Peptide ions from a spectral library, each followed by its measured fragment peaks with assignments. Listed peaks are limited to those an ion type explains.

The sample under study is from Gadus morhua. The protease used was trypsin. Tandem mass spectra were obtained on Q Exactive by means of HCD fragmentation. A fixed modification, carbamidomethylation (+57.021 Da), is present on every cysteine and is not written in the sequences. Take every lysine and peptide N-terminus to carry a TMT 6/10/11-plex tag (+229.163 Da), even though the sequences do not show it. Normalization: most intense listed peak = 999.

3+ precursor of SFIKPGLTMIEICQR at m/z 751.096
120.081	310	F immonium
133.043	72	C(cam) immonium
175.119	343	y1
230.170	999	whole tag
317.202	200	b1
436.275	74	a2
446.182	94	y3-NH3
464.271	238	b2
467.810	417	b4^2+
544.847	133	b6^2+
549.360	102	a3
576.292	285	y4
577.355	227	b3
601.388	164	b7^2+
651.913	250	b8^2+
705.335	127	y5
717.433	276	b9^2+
745.425	81	parent-NH3^3+
773.975	139	b10^2+
818.418	83	y6
837.964	105	y12^2+
838.501	330	b11^2+
949.462	127	y7
1050.505	179	y8
1220.610	76	y10
1317.664	754	y11
Estimated confidence: almost certain, 99%

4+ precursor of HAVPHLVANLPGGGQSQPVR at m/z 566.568
110.071	447	H immonium
155.080	159	PG internal
175.118	303	y1
186.086	59	AN internal
207.123	240	PH-CO internal
212.102	107	PGG internal
230.169	566	whole tag
235.117	149	PH internal
269.123	64	PGGG internal
317.695	52	b4^2+
354.211	171	y3-NH3
367.227	70	b1
371.238	439	y3
386.224	999	b5^2+
397.180	71	PGGGQ internal
438.263	162	b2
442.766	667	b6^2+
481.284	57	y4-H2O
491.754	183	y10^2+
492.300	437	b7^2+
499.295	100	y4
527.818	384	b8^2+
537.331	861	b3
584.839	579	b9^2+
586.326	427	y5
632.348	77	PHLVAN internal
641.381	237	b10^2+
714.385	77	y6
771.405	67	y7
771.442	164	b5
828.427	178	y8
868.421	98	y9-NH3
885.448	633	y9
982.500	283	y10
Estimated confidence: highly likely, 90%

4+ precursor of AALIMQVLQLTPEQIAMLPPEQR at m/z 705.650
175.119	89	y1
183.149	46	LP-CO internal
199.108	55	TP internal
211.144	44	LP internal
227.103	120	PE internal
230.170	214	whole tag
242.150	124	LQ internal
260.106	134	MQ internal
303.177	175	y2
313.666	118	y5^2+
355.161	355	PEQ internal
372.244	87	b2
468.245	66	PEQI internal
485.328	265	b3
512.247	39	y4-NH3
529.273	169	y4
539.283	57	PEQIA internal
598.413	749	b4
609.298	122	y5-NH3
626.326	999	y5
729.453	250	b5
739.410	156	y6
829.519	61	a6
857.512	550	b6
870.450	192	y7
941.487	183	y8
956.579	213	b7
1054.572	61	y9
1069.664	106	b8
1197.721	60	b9
1408.727	57	y12
1411.851	41	b11
Estimated confidence: almost certain, 99%